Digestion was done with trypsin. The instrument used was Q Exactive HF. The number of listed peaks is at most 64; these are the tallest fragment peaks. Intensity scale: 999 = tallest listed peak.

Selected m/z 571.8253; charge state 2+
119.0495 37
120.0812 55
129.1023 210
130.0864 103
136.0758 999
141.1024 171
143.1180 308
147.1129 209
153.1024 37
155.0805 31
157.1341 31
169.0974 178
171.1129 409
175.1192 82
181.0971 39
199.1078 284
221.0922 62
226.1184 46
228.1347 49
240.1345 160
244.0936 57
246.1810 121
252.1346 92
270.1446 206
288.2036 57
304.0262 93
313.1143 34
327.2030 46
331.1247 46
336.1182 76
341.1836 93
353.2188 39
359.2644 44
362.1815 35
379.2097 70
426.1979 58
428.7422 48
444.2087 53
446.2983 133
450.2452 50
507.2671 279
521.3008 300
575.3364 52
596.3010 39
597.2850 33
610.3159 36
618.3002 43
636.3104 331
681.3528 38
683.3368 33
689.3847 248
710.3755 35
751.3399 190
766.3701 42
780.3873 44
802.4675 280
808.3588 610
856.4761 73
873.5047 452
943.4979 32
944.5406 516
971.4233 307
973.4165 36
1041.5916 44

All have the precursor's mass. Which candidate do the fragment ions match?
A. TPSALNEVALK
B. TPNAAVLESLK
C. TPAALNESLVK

C

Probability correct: 0.99
Identified fragments: 944.5406 y9 | 873.5047 y8 | 171.1129 a2 | 521.3008 y10++ | 199.1078 b2 | 802.4675 y7 | 689.3847 y6 | 129.1023 y1-H2O | 147.1129 y1 | 270.1446 b3 | 169.0974 int(PA) | 141.1024 int(PA-CO) | 240.1345 int(PAA) | 446.2983 y4 | 246.1810 y2 | 130.0864 y1-NH3 | 341.1836 b4 | 252.1346 b3-H2O | 856.4761 y8-NH3 | 244.0936 int(NE) | 444.2087 int(LNES) | 575.3364 y5 | 228.1347 int(LN) | 428.7422 y8-NH3++ | 331.1247 int(NES) | 359.2644 y3 | 1041.5916 y10 | 766.3701 b8-H2O | 181.0971 b2-H2O | 353.2188 int(PAAL) | 596.3010 int(PAALNE) | 313.1143 int(NES-H2O)